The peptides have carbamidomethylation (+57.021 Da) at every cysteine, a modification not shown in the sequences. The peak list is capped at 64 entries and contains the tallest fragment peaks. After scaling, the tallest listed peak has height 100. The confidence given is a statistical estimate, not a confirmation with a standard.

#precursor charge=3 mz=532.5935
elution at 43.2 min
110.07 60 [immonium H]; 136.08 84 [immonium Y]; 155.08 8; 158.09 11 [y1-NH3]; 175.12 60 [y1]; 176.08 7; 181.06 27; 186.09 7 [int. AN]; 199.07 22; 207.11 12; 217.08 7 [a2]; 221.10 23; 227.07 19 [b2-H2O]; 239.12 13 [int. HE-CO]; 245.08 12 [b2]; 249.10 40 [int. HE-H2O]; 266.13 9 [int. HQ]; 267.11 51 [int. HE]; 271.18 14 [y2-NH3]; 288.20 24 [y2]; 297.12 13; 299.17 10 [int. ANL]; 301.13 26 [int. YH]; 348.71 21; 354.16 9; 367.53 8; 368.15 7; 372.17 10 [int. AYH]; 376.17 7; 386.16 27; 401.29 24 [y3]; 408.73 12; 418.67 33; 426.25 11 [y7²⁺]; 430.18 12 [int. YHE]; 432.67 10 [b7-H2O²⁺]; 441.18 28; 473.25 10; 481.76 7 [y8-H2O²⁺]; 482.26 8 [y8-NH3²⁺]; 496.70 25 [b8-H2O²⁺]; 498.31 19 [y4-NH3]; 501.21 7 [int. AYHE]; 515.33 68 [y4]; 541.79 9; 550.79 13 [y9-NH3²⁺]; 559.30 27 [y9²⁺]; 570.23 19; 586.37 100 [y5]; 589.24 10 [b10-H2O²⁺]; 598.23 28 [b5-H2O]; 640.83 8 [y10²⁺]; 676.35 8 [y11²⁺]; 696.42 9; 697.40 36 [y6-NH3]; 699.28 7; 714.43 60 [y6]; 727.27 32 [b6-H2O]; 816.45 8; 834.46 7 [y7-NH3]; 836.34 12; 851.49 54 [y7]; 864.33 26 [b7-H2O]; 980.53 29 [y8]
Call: EDAYHEHQANLLR, probability 0.99
PTMs: none
Chemical formula: C68H102N22O23
Theoretical neutral mass: 1594.7488 Da
Intensity explained: 76%
Cleavages seen: 11 of 12
Source protein: Splicing factor, proline- and glutamine-rich (SFPQ, P23246)
Taxon: Homo sapiens
Order taken from the database: E1-D2

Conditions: Sampled organism(s): Homo sapiens. The peptide ions were fragmented by HCD.